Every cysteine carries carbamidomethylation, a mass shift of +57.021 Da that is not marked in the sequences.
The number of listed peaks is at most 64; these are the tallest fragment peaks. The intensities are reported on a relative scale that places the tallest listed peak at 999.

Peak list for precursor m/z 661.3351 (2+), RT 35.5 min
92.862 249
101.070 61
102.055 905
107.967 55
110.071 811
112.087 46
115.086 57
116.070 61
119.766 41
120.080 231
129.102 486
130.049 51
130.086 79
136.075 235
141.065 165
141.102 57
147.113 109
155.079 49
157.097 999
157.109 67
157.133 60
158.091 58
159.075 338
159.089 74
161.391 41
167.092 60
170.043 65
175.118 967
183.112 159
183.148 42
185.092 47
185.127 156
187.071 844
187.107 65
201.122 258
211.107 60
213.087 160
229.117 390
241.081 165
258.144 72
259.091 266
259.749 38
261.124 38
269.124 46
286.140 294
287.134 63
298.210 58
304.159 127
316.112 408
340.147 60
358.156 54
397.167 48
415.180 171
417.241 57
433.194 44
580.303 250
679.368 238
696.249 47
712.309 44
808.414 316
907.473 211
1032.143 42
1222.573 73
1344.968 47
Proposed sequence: VGEEVEVYLER (0.99)
Mods: none; Elemental formula: C58H92N14O21; Calculated monoisotopic mass: 1320.6561 Da; Share of listed intensity explained: 51%; Bonds covered: 10 of 10; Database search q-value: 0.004; Neutral mass: 1320.656 Da; Cleavage: one end was not made by the enzyme
Fragment assignments:
imm(E) 102.055
imm(R-NH3) 112.087
a(2)+ 129.102
imm(Y) 136.075
b(2)+ 157.097
y(1)-NH3+ 158.091
y(1)+ 175.118
a(3)+ 258.144
b(3)+ 286.140
y(2)-NH3+ 287.134
y(2)+ 304.159
internal GEE 316.112
internal EEV-H2O 340.147
internal EEV 358.156
b(4)-H2O+ 397.167
b(4)+ 415.180
y(3)+ 417.241
y(4)+ 580.303
y(5)+ 679.368
y(6)+ 808.414
y(7)+ 907.473
y(10)+ 1222.573

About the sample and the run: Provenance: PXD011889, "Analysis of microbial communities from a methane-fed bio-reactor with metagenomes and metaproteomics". Urea lysis with sonication, reduction/alkylation, two-step trypsin digestion, high-pH reverse-phase fractionation pooled into four fractions; nanoLC (EASY-nLC 1000) C18 gradient, NSI, Q Exactive Plus data-dependent MS/MS (top 20). Experimental condition: organism: bioreactor microbial community (Methylocystis, Pseudoxanthomonas, Meiothermus); treatment: methane with selenate as electron acceptor. The enzyme used for digestion was trypsin. Which instrument and fragmentation? Q Exactive Plus and HCD.